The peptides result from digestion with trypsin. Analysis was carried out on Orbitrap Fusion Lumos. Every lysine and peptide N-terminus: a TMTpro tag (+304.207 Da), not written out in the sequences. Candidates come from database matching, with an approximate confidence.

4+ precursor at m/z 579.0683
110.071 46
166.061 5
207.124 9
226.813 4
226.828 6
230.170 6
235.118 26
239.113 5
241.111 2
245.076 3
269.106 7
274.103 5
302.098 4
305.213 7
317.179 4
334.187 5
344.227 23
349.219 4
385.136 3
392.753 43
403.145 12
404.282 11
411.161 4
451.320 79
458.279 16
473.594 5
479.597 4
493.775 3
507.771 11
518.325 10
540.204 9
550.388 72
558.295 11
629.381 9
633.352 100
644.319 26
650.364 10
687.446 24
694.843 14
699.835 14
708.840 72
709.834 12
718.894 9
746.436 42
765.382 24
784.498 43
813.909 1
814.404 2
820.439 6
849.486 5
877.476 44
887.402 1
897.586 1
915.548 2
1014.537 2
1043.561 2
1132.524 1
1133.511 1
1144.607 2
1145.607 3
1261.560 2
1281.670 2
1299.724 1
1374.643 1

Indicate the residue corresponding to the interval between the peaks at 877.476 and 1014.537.
The residue mass of histidine (H) is 137.059, which matches the gap of 137.061.

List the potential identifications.
VNDIMHTGDEIPHVK - high

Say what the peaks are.
633.35 (b(3)+) | 451.32 (y(1)+) | 550.39 (y(2)+) | 708.84 (b(10)++) | 110.07 (imm(H)) | 877.48 (b(5)+) | 784.50 (y(4)+) | 392.75 (y(4)++) | 746.44 (b(4)+) | 644.32 (b(9)++) | 235.12 (int. PH) | 687.45 (y(3)+) | 765.38 (b(11)++) | 344.23 (y(3)++) | 699.84 (b(10)-H2O++) | 403.15 (int. TGDE) | 507.77 (b(6)++) | 558.30 (b(7)++) | 404.28 (b(1)+) | 518.33 (b(2)+) | 650.36 (y(9)++) | 718.89 (y(10)++) | 207.12 (int. PH-CO) | 269.11 (int. MH) | 305.21 (intact tag) | 334.19 (int. PHV) | 849.49 (a(5)+) | 274.10 (int. TGD) | 239.11 (int. HT) | 411.16 (int. HTGD) | 302.10 (int. GDE) | 479.60 (y(10)+++) | 245.08 (int. DE) | 241.11 (int. MH-CO) | 1014.54 (b(6)+) | 814.40 (b(12)++ iso1) | 897.59 (y(5)+) | 813.91 (b(12)++) | 1299.72 (y(9)+)

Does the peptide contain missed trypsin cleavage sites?
None present.

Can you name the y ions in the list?
y1, y2, y3, y4, y5, y9 and y10.